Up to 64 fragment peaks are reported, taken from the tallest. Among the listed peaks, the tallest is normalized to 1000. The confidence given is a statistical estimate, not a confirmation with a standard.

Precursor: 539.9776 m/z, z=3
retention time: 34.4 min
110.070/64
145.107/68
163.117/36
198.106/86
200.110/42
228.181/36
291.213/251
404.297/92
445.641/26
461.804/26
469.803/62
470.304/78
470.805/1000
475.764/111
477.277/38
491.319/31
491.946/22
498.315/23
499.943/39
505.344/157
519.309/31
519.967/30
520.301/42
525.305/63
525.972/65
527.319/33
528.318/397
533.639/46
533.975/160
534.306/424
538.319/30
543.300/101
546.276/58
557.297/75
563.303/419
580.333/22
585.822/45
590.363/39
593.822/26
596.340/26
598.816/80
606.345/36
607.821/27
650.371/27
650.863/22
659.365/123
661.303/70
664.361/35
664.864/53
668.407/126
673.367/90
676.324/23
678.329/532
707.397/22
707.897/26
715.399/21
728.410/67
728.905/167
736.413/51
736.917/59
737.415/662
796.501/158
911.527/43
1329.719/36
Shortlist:
* [iTRAQ4plex]-RFDDK[iTRAQ4plex]YTLK[iTRAQ4plex] [0.90]
Modifications: an iTRAQ 4-plex tag on the N-terminus, an iTRAQ 4-plex tag on K5 and an iTRAQ 4-plex tag on K9
Chemical formula: C66[13C]9H120N17[15N]3O19
Calculated mass: 1616.9252 Da
Mass error: -8.8 ppm
Matched intensity: 62%
Source protein: Signal peptidase complex subunit 2 (SPCS2, Q15005)
Protein positions: 165-173
Species: Homo sapiens
Stretches of unproven order: F2-D3
Annotation: tag ion = 145.107, y1 = 291.213, y2 = 404.297, y5-H2O++ = 461.804, y5++ = 470.805, b5++ = 475.764, y3 = 505.344, y6-H2O++ = 519.309, y6++ = 528.318, p-H2O+++ = 533.975, p-NH3+++ = 534.306, b3-NH3 = 546.276, b6++ = 557.297, b3 = 563.303, b7-H2O++ = 598.816, b7++ = 607.821, y8++ = 659.365, b4-NH3 = 661.303, b8++ = 664.361, b8++ iso1 = 664.864, y4 = 668.407, b4 = 678.329

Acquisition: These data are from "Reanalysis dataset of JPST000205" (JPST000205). The sample was obtained from Homo sapiens. Conditions of this sample: strain: HCT116; material: cells; health: colorectal cancer; itraq mix: metastatic clone (116, 117) vs non-metastatic parent clone (114, 115). Proteins were subjected to digestion with trypsin. Instrument for these spectra: LTQ Orbitrap Velos.